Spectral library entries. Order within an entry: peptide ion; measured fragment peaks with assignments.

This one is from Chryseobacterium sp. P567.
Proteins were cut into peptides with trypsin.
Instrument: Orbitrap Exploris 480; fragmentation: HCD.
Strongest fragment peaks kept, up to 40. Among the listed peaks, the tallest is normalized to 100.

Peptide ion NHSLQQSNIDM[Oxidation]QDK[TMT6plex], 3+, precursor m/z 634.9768
110.071 : 5% <Imm-H>
182.044 : 5%
202.078 : 100%
230.170 : 26% <tag ion>
235.082 : 7% <b2-NH3>
240.097 : 3%
248.181 : 4%
252.109 : 18% <b2>
263.070 : 3% <int. DM[Oxidation]>
290.644 : 4% <b5^2+>
303.177 : 4%
322.115 : 3% <b3-NH3>
339.141 : 7% <b3>
376.276 : 38% <y1>
389.187 : 3% <b7-H2O^2+>
391.698 : 3%
400.703 : 4%
434.215 : 4% <b4-H2O>
452.225 : 8% <b4>
491.303 : 26% <y2>
505.317 : 3%
506.319 : 8%
580.282 : 11% <b5>
597.309 : 3%
602.336 : 11% <y3-NH3>
617.353 : 24%
619.361 : 20% <y3>
702.396 : 7% <y4-CH4SO>
708.345 : 9% <b6>
766.398 : 4% <y4>
777.368 : 3% <b7-H2O>
795.372 : 4% <b7>
817.421 : 14% <y5-CH4SO>
881.421 : 8% <y5>
891.412 : 4% <b8-H2O>
892.397 : 5% <b8-NH3>
909.412 : 8% <b8>
966.566 : 4%
1113.670 : 6%
1164.698 : 3%
Confidence in the match: confident, 99%

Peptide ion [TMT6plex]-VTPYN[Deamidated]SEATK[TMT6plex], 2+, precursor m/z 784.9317
175.156 : 5%
176.160 : 5%
202.078 : 20%
230.170 : 73% <tag ion>
301.244 : 33% <a1>
329.239 : 63% <b1>
376.276 : 21% <y1>
386.260 : 15%
386.296 : 6%
402.291 : 9% <a2>
412.275 : 4% <b2-H2O>
430.286 : 74% <b2>
477.323 : 17% <y2>
548.360 : 23% <y3>
570.293 : 8% <y8^2+>
620.817 : 5% <y9^2+>
662.407 : 7% <a4>
677.403 : 10% <y4>
690.402 : 10% <b4>
708.412 : 8%
752.926 : 17%
762.919 : 20%
764.435 : 100% <y5>
775.925 : 17% <prec-H2O^2+>
805.428 : 71% <b5>
833.456 : 6%
879.460 : 43% <y6>
892.463 : 4% <b6>
982.451 : 5%
1021.502 : 6% <b7>
1042.525 : 11% <y7>
1092.542 : 4% <b8>
1139.577 : 63% <y8>
1193.581 : 4% <b9>
1196.602 : 6%
1240.625 : 30% <y9>
1339.692 : 8%
1393.719 : 5%
1410.730 : 18%
1411.732 : 41%
Confidence in the match: confident, 99%

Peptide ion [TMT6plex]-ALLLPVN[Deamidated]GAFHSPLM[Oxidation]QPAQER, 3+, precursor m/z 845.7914
110.071 : 94% <Imm-H>
120.081 : 24% <Imm-F>
169.133 : 5%
175.119 : 12% <y1>
202.078 : 6%
225.098 : 14% <int. HS>
230.170 : 24% <tag ion>
285.134 : 7% <int. FH>
301.207 : 14% <b1>
369.177 : 7% <int. PVN[Deamidated]G>
376.275 : 9%
414.291 : 23% <b2>
500.224 : 6%
523.344 : 5%
527.375 : 54% <b3>
583.283 : 5% <y5-NH3>
600.309 : 21% <y5>
602.298 : 6%
614.314 : 5%
640.459 : 100% <b4>
668.403 : 6%
682.399 : 10% <b11^2+>
711.918 : 7%
725.916 : 13% <b12^2+>
728.368 : 9% <y6>
811.404 : 9% <y7-CH4SO>
818.788 : 9%
824.791 : 8%
836.579 : 18% <b6>
847.568 : 7%
951.605 : 14% <b7>
1008.628 : 6% <b8>
1021.541 : 65% <y9-CH4SO>
1079.666 : 17% <b9>
1085.538 : 26% <y9>
1108.573 : 32% <y10-CH4SO>
1172.571 : 15% <y10>
1226.734 : 21% <b10>
1245.632 : 8% <y11-CH4SO>
1533.857 : 9%
Confidence in the match: confident, 98%

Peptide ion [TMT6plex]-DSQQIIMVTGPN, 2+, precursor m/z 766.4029
110.071 : 13%
120.080 : 5%
133.061 : 7% <y1>
136.075 : 15%
155.081 : 19% <int. GP>
202.077 : 39%
213.087 : 12% <y2-NH3>
230.113 : 100% <y2>
230.170 : 21% <tag ion>
270.108 : 5% <y3-NH3>
287.135 : 32% <y3>
289.161 : 4%
344.676 : 14%
376.276 : 7%
388.182 : 12% <y4>
401.219 : 21%
430.250 : 6%
432.226 : 4% <b2>
457.762 : 7%
560.284 : 12% <b3>
563.296 : 5%
660.351 : 9% <a4>
676.381 : 8%
688.346 : 62% <b4>
744.963 : 7%
757.447 : 6%
757.948 : 6%
773.434 : 13% <a5>
801.428 : 78% <b5>
862.439 : 5%
886.517 : 6% <a6>
889.500 : 5%
914.512 : 62% <b6>
963.491 : 9%
1017.562 : 4% <a7>
1045.552 : 45% <b7>
1144.620 : 12% <b8>
1245.670 : 5% <b9>
1373.777 : 7%
1374.771 : 10%
Confidence in the match: confident, 99%

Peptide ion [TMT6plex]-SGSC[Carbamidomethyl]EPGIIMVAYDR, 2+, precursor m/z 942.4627
110.071 : 5%
136.075 : 6% <Imm-Y>
175.119 : 15% <y1>
202.078 : 100%
230.170 : 18% <tag ion>
248.181 : 2%
289.206 : 2% <a1>
290.145 : 4% <y2>
359.208 : 2%
376.274 : 7%
423.075 : 2%
452.701 : 3%
507.314 : 3%
524.244 : 3% <y4>
586.339 : 4%
593.292 : 3% <a4>
621.281 : 3% <b4>
706.402 : 4%
722.332 : 6% <a5>
734.410 : 4%
749.400 : 3%
750.322 : 8% <b5>
750.401 : 3%
754.352 : 3% <y6>
824.187 : 2%
849.423 : 2% <y7-H2O>
904.396 : 5% <b7>
921.946 : 2%
933.455 : 3% <prec-H2O^2+>
1017.479 : 8% <b8>
1130.579 : 2% <b9>
1134.601 : 10% <y10>
1157.650 : 3%
1164.447 : 5%
1261.603 : 3% <b10>
1654.748 : 4%
1725.773 : 3%
1726.769 : 6%
1728.773 : 5%
1729.774 : 6%
Confidence in the match: confident, 99%